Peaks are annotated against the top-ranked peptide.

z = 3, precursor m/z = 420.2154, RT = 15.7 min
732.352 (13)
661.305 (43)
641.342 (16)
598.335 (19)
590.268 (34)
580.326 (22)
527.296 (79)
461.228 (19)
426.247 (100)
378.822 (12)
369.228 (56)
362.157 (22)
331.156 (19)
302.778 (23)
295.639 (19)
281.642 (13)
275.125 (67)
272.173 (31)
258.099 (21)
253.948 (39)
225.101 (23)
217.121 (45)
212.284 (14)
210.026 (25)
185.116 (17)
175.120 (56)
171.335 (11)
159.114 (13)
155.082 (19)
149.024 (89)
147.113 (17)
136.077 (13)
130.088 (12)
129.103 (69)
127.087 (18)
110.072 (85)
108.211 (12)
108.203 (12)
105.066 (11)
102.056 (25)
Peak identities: y1 +R at 175.12; y2 +P at 272.17; y3 +P at 369.23; y3++ at 185.12; y4 +G at 426.25; y5 +T at 527.30; y6 +A at 598.34; b2 +HH at 275.13; b3 +S at 362.16; b4 +V at 461.23; b5 +E at 590.27; b5++ at 295.64; b6 +A at 661.31; b6++ at 331.16; b7 +A at 732.35; y6-H2O at 580.33; internal GP-CO at 127.09; internal GP at 155.08; internal HS at 225.10; immonium E at 102.06; immonium H at 110.07
Peptide call: HHSVEAATGPPR
Posterior probability: 99%
Molecular formula: C53H83N19O17 | Precursor mass error: +2.3 ppm | Intensity explained: 63% | Protein: Extracellular leucine-rich repeat and fibronectin type III domain containing 1 (Elfn1, D3ZZ44) | Location: 628-639 | Observed mass: 1257.624 Da | Residues whose order the peaks leave open: none

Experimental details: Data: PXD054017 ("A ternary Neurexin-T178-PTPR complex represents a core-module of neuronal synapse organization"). The study's record names Mus musculus and Rattus norvegicus. The protease here was trypsin. Fragment ions were generated by HCD.